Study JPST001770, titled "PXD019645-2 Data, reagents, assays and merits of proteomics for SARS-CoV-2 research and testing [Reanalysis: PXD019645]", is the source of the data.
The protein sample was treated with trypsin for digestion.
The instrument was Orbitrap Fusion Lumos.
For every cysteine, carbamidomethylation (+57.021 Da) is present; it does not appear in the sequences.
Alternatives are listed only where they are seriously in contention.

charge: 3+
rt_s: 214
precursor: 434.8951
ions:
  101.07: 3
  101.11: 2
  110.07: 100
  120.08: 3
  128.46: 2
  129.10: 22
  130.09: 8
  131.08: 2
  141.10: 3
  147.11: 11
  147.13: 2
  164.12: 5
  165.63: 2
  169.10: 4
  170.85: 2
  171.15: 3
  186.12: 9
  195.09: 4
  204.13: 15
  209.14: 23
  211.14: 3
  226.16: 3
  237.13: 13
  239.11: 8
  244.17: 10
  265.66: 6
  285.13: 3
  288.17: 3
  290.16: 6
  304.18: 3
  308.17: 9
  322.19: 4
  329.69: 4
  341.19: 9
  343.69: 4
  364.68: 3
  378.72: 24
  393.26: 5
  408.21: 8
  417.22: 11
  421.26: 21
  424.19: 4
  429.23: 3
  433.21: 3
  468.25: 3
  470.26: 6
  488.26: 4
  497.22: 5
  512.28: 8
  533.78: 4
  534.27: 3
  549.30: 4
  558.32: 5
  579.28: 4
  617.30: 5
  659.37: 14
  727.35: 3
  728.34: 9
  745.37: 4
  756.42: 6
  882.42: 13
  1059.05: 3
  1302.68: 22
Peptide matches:
1. HVALHQEFHGK	0.99
Theoretical neutral mass: 1301.6629 Da
Precursor mass error: +0.4 ppm
Bonds covered: 9 of 10
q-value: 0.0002
Residues the ladder does not order: H1-V2
Labelled peaks: 101.07 = Imm-Q | 101.11 = Imm-K | 110.07 = Imm-H | 120.08 = Imm-F | 129.10 = y1-H2O | 130.09 = y1-NH3 | 147.11 = y1 | 186.12 = y2-H2O | 195.09 = internal HG | 204.13 = y2 | 209.14 = a2 | 237.13 = b2 | 285.13 = internal FH | 290.16 = b3-H2O | 308.17 = b3 | 322.19 = internal ALH | 341.19 = y3 | 343.69 = b6++ | 364.68 = y6-NH3++ | 393.26 = a4 | 408.21 = b7++ | 421.26 = b4 | 429.23 = precursor-NH3+++ | 433.21 = y7-NH3++ | 488.26 = y4 | 533.78 = y9++ | 558.32 = b5 | 617.30 = y5 | 727.35 = y6-H2O | 728.34 = y6-NH3 | 745.37 = y6 | 882.42 = y7 | 1302.68 = precursor